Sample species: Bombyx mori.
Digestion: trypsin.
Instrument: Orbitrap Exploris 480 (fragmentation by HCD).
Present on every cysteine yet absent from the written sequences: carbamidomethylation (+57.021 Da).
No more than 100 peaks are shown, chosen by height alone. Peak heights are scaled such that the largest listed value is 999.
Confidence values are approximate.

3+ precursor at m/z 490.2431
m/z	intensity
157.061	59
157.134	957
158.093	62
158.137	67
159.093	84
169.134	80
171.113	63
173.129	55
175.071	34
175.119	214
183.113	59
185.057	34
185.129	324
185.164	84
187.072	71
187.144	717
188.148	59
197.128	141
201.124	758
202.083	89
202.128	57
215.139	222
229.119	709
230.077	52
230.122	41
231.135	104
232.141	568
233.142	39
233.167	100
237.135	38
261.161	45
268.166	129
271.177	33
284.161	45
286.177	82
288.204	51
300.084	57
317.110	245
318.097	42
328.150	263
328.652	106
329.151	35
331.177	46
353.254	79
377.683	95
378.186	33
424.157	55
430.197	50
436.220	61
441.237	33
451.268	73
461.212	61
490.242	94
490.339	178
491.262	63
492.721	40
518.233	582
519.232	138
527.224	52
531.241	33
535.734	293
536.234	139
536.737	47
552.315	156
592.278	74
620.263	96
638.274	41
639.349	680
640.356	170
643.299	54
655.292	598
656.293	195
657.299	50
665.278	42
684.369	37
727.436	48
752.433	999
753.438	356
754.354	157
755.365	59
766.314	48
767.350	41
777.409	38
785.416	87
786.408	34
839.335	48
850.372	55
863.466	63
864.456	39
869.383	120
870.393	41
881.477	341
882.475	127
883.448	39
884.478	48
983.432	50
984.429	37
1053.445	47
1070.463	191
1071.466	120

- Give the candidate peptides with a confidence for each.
  ALTLSNDVHGNDGR, 0.99

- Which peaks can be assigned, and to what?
  y1	175.119
y2	232.141
y4	461.212
y5	518.233
y6	655.292
y6^2+	328.150
y7	754.354
y7^2+	377.683
y8	869.383
y9	983.432
y10	1070.463
y10^2+	535.734
y11^2+	592.278
b2	185.129
b3	286.177
y1-17	158.093
y10-17	1053.445
y10-17^2+	527.224
b3-18	268.166
a2	157.134
parent^3+	490.242
int SND	317.110
int HGND	424.157
int LSND	430.197
a2 isotope	158.137
y2 isotope	233.142
y6^2+ isotope	328.652
y6^2+ 2nd isotope	329.151
y7^2+ isotope	378.186
y5 isotope	519.232
y10^2+ isotope	536.234
y10^2+ 2nd isotope	536.737
y6 isotope	656.293
y6 2nd isotope	657.299
y8 isotope	870.393
y9 isotope	984.429
y10 isotope	1071.466

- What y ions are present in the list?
  y1, y2, y4, y5, y6, y7, y8, y9, y10 and y11.

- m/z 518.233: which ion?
  Assignment for m/z 518.233: y5, i.e. the last 5 residues (GNDGR), charge 1+.